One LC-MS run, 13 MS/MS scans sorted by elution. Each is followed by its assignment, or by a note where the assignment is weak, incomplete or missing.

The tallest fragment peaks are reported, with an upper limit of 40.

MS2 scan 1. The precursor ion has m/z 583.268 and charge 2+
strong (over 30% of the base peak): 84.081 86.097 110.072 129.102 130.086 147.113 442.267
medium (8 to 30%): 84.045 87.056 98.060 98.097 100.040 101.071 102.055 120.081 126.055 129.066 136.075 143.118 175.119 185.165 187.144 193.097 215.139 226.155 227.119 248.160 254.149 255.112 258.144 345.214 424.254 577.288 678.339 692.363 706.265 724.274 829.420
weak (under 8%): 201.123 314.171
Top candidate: (ac)-M(ox)FHSYPPTK
Conf.: 0.70
Other candidates: none in contention
Annotation:
  84.08 Imm-K-NH3
  110.07 Imm-H
  120.08 Imm-F
  129.10 y1-H2O
  130.09 y1-NH3
  136.08 Imm-Y
  147.11 y1
  248.16 y2
  345.21 y3
  424.25 y4-H2O
  442.27 y4
  692.36 y6
  706.27 b5-H2O
  724.27 b5
  829.42 y7

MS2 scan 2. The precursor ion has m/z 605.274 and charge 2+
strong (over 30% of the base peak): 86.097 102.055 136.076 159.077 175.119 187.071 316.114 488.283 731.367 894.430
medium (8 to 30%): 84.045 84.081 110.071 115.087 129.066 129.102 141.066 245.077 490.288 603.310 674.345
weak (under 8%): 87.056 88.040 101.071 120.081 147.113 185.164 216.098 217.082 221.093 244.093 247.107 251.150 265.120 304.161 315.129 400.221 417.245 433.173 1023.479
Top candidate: ADEYGADALER
Conf.: 0.99
Other candidates: none in contention
Share of listed intensity explained: 81% | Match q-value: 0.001
Annotation:
  84.05 Imm-E-H2O
  86.10 Imm-L/I
  88.04 Imm-D
  101.07 int(GA-CO)
  102.06 Imm-E
  129.07 int(GA)
  136.08 Imm-Y
  159.08 a2
  175.12 y1
  187.07 b2
  217.08 int(DE-CO)
  221.09 int(YG)
  244.09 int(GAD)
  245.08 int(DE)
  304.16 y2
  315.13 int(GADA)
  316.11 b3
  400.22 y3-NH3
  417.25 y3
  488.28 y4
  603.31 y5
  674.35 y6
  731.37 y7
  894.43 y8
  1023.48 y9

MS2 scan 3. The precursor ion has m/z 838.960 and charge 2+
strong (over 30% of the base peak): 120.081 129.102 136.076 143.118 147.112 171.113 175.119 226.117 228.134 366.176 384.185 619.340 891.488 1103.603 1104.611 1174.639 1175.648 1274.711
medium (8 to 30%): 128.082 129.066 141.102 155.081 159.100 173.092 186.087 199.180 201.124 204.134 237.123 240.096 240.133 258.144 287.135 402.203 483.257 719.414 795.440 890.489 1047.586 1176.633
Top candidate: GSVSAVAGGVTAVGSAVASK selected as M+2
Conf.: 0.90
Other candidates: none in contention
Share of listed intensity explained: 50% | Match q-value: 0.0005
Annotation:
  129.10 y1-H2O
  147.11 y1
  186.09 int(AGG)
  226.12 b3-H2O
  228.13 int(VAG)
  240.13 int(VSA-H2O)
  258.14 int(VSA)
  384.19 b5-H2O
  483.26 b6-H2O
  619.34 y7
  890.49 y10
  891.49 y10 isotope
  1103.60 y13
  1104.61 y13 isotope
  1174.64 y14
  1175.65 y14 isotope

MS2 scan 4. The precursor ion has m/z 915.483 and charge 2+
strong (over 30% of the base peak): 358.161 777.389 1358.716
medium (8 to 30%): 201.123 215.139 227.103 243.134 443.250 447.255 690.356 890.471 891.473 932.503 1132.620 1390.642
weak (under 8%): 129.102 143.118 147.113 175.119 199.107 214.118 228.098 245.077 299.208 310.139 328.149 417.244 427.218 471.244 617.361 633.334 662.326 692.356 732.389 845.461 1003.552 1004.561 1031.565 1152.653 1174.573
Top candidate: LEDIPETVSLDTVQAAK selected as M+1
Conf.: 0.99
Other candidates: none in contention
Share of listed intensity explained: 68% | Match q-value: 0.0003
Annotation:
  129.10 y1-H2O
  147.11 y1
  199.11 int(PE-CO)
  201.12 y2-NH3
  215.14 a2
  227.10 int(PE)
  243.13 b2
  245.08 int(ED)
  310.14 int(PET-H2O)
  328.15 int(PET)
  358.16 b3
  417.24 y4
  427.22 int(PETV)
  443.25 a4
  471.24 b4
  617.36 y6
  732.39 y7
  932.50 y9
  1031.57 y10
  1132.62 y11
  1358.72 y13

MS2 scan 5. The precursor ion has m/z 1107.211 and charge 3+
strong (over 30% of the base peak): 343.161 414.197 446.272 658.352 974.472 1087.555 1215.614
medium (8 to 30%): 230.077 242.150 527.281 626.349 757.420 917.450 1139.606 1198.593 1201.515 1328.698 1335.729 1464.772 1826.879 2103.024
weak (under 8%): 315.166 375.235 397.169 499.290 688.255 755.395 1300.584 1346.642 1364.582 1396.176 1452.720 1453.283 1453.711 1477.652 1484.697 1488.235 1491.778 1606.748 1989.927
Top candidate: NDIALVELDRPVEC(cam)SDYIQLGC(cam)VPDASIR selected as M+2
Conf.: 0.99
Other candidates: none in contention
Share of listed intensity explained: 89% | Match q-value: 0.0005
Annotation:
  230.08 b2
  242.15 int(IQ)
  315.17 a3
  343.16 b3
  375.24 y3
  397.17 b4-NH3
  414.20 b4
  446.27 y4
  499.29 a5
  527.28 b5
  626.35 b6
  658.35 y6
  755.40 b7
  757.42 y7
  917.45 y8
  974.47 y9
  1087.56 y10
  1139.61 b10
  1198.59 y11-NH3
  1215.61 y11
  1328.70 y12
  1335.73 b12
  1346.64 y23++
  1396.18 y24++
  1452.72 y25++
  1464.77 b13
  1488.24 y26++
  1989.93 b17
  2103.02 b18

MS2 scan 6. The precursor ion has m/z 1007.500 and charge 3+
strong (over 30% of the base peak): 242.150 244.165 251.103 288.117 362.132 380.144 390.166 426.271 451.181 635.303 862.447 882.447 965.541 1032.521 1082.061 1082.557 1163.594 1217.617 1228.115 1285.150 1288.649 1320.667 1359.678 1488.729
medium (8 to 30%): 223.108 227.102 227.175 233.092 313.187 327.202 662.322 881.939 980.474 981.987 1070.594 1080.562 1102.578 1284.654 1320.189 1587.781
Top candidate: YSEAIEYVTSLGEQRPDDLSILYSNR selected as M+2
Conf.: 0.90
Other candidates: none in contention
Share of listed intensity explained: 60% | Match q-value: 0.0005
Annotation:
  223.11 a2
  227.18 int(IL)
  233.09 b2-H2O
  251.10 b2
  288.12 int(SEA)
  362.13 b3-H2O
  380.14 b3
  451.18 b4
  635.30 y5-NH3
  881.94 y15++
  882.45 y15++ isotope
  965.54 y8
  981.99 y17++
  1032.52 y18++
  1080.56 y9
  1082.06 y19++
  1082.56 y19++ isotope
  1163.59 y20++
  1228.12 y21++
  1284.65 y22++
  1285.15 y22++ isotope
  1320.19 y23++

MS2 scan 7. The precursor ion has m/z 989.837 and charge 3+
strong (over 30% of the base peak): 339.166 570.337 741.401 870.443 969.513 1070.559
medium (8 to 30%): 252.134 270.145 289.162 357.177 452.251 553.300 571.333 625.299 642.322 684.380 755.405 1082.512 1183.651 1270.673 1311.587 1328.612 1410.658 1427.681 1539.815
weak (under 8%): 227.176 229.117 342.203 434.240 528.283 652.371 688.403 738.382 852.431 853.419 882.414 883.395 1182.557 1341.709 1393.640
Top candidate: LDLWNLNNDTEVPTASITVEGNPALNR selected as M+1
Conf.: 0.99
Other candidates: none in contention
Share of listed intensity explained: 81% | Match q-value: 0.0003
Annotation:
  229.12 b2
  252.13 int(PTA-H2O)
  270.15 int(PTA)
  289.16 y2
  342.20 b3
  357.18 int(PTAS)
  528.28 b4
  570.34 y5
  625.30 b5-NH3
  642.32 b5
  684.38 y6
  738.38 b6-NH3
  741.40 y7
  755.41 b6
  852.43 b7-NH3
  853.42 y8-NH3
  870.44 y8
  969.51 y9
  1070.56 y10
  1183.65 y11
  1270.67 y12
  1311.59 b11-NH3
  1328.61 b11
  1341.71 y13
  1410.66 b12-NH3
  1427.68 b12
  1539.82 y15

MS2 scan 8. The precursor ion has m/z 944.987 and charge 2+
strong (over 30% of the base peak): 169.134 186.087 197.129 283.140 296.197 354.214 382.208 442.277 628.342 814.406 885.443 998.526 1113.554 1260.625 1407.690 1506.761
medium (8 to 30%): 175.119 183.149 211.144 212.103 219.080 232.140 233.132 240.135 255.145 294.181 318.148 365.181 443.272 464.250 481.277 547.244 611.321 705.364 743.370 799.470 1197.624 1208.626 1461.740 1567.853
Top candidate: ANPVVFFDIAAN(deam)GEPLGR selected as M+1
Conf.: 0.90
Other candidates: none in contention
Share of listed intensity explained: 86%
Annotation:
  169.13 int(PV-CO)
  175.12 y1
  183.15 int(PL-CO)
  186.09 b2
  197.13 int(PV)
  211.14 int(PL)
  212.10 int(NP)
  232.14 y2
  255.15 a3
  283.14 b3
  296.20 int(PVV)
  354.21 a4
  365.18 b4-NH3
  382.21 b4
  442.28 y4
  464.25 b5-NH3
  481.28 b5
  611.32 b6-NH3
  628.34 b6
  705.36 int(PVVFFD)
  743.37 y7
  814.41 y8
  885.44 y9
  998.53 y10
  1113.55 y11
  1260.63 b12
  1407.69 y13
  1506.76 y14

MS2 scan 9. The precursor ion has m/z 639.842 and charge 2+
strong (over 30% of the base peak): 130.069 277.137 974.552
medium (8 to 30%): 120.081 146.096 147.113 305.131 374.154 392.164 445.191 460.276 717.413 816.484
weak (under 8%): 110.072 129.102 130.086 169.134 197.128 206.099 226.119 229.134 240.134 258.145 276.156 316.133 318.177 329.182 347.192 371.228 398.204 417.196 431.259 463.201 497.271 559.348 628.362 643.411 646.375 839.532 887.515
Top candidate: (+26)-FMSAVASVLAEK
Conf.: 0.85
Other candidates: none in contention
Share of listed intensity explained: 74% | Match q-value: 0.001
Annotation:
  120.08 Imm-F
  129.10 y1-H2O
  130.09 y1-NH3
  146.10 a1
  147.11 y1
  258.15 y2-H2O
  276.16 y2
  277.14 a2
  305.13 b2
  329.18 y3-H2O
  347.19 y3
  371.23 int(ASVL)
  374.15 b3-H2O
  392.16 b3
  445.19 b4-H2O
  460.28 y4
  463.20 b4
  559.35 y5
  628.36 y6-H2O
  646.38 y6
  717.41 y7
  816.48 y8
  887.52 y9
  974.55 y10

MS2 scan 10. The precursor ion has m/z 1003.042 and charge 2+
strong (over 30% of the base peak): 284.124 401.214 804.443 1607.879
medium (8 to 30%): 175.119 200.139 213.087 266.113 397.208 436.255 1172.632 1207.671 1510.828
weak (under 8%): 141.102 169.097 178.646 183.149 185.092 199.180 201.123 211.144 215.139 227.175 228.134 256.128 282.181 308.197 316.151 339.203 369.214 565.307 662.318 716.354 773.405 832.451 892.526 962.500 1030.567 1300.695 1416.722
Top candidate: DPALPPLQPLFVTVDPER selected as M+1
Conf.: 0.99
Other candidates: none in contention
Share of listed intensity explained: 86% | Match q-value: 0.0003
Annotation:
  141.10 int(PA-CO)
  169.10 int(PA)
  175.12 y1
  183.15 int(LP-CO)
  185.09 a2
  201.12 int(VT)
  211.14 int(LP)
  213.09 b2
  256.13 a3
  266.11 b3-H2O
  282.18 int(PAL)
  284.12 b3
  308.20 int(LPP)
  316.15 int(TVD)
  339.20 int(PLQ)
  369.21 a4
  397.21 b4
  401.21 y3
  436.26 int(PPLQ)
  716.35 y6
  804.44 y14++
  832.45 b8
  962.50 y8
  1172.63 y10
  1300.70 y11
  1510.83 y13
  1607.88 y14

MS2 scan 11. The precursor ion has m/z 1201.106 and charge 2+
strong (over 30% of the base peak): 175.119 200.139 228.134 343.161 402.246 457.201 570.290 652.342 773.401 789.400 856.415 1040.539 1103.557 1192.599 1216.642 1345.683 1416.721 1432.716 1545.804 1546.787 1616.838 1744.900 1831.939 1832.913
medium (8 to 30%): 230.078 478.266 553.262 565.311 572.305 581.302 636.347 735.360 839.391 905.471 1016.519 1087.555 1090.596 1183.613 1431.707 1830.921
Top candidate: NLDNLSQALSELSNLH(ox)AYNLR
Conf.: 0.70
Other candidates: none in contention
Annotation:
  175.12 y1
  200.14 a2
  228.13 b2
  230.08 int(DN)
  343.16 b3
  402.25 y3
  457.20 b4
  553.26 b5-NH3
  565.31 y4
  570.29 b5
  636.35 y5
  773.40 y13++
  789.40 y6
  839.39 b8-NH3
  856.42 b8
  1016.52 y8
  1087.56 y19++
  1103.56 y9
  1192.60 precursor-NH3++
  1216.64 y10
  1345.68 y11
  1432.72 y12
  1545.80 y13
  1616.84 y14
  1744.90 y15
  1831.94 y16

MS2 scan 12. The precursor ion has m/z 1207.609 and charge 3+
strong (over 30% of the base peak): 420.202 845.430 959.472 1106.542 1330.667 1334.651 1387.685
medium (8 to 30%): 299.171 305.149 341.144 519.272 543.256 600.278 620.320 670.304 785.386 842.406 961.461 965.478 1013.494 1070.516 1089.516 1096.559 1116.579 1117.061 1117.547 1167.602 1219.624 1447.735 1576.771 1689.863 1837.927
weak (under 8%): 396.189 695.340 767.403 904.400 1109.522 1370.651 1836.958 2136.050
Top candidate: LNAKPQDLTDAYGPPSNFLEIDIFNPQTVGMGR selected as M+2
Conf.: 0.80
Other candidates: LNAKPQDLTDAYGPPSN(deam)FLEIDIFNPQTVGMGR selected as M+1, probability 0.20
A deamidated peptide is hard to tell from a heavier isotope of the unmodified one.
Annotation for the first candidate:
  299.17 b3
  341.14 int(PQD)
  396.19 int(PPSN)
  420.20 y4
  519.27 y5
  543.26 int(PPSNF)
  620.32 y6
  670.30 int(PQDLTD)
  767.40 b7
  845.43 y8
  959.47 y9
  965.48 b18++
  1013.49 b19-NH3++
  1089.52 y10-NH3
  1096.56 b10
  1106.54 y10
  1167.60 b11
  1219.62 y11
  1330.67 b12
  1334.65 y12
  1370.65 b13-NH3
  1387.69 b13
  1447.74 y13
  1576.77 y14
  1689.86 y15

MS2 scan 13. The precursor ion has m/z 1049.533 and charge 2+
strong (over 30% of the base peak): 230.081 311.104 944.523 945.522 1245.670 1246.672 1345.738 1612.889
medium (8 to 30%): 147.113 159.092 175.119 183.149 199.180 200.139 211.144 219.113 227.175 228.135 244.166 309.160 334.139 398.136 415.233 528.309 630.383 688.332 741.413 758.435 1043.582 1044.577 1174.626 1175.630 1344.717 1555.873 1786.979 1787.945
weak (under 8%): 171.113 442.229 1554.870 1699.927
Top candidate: YM(ox)SSGPIVAMVWQGLDVVK selected as M+2
Conf.: 0.99
Other candidates: none in contention
Share of listed intensity explained: 57% | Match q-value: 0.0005
Annotation:
  147.11 y1
  159.09 Imm-W
  311.10 b2
  334.14 b3-CH4SO
  398.14 b3
  415.23 int(IVAM)
  630.38 y6
  688.33 b7-CH4SO
  741.41 y7-NH3
  758.44 y7
  944.52 y8
  945.52 y8 isotope
  1043.58 y9
  1044.58 y9 isotope
  1174.63 y10
  1175.63 y10 isotope
  1245.67 y11
  1246.67 y11 isotope
  1344.72 y12
  1554.87 y14
  1555.87 y14 isotope

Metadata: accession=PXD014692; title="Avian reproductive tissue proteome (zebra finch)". Sample: Taeniopygia guttata. Sample conditions: run type: fraction series; extract: RIPA buffer protein extract, SDS-PAGE in-gel tryptic digest. Peptides were generated by digestion with trypsin. How were the spectra acquired? On Q Exactive, using HCD.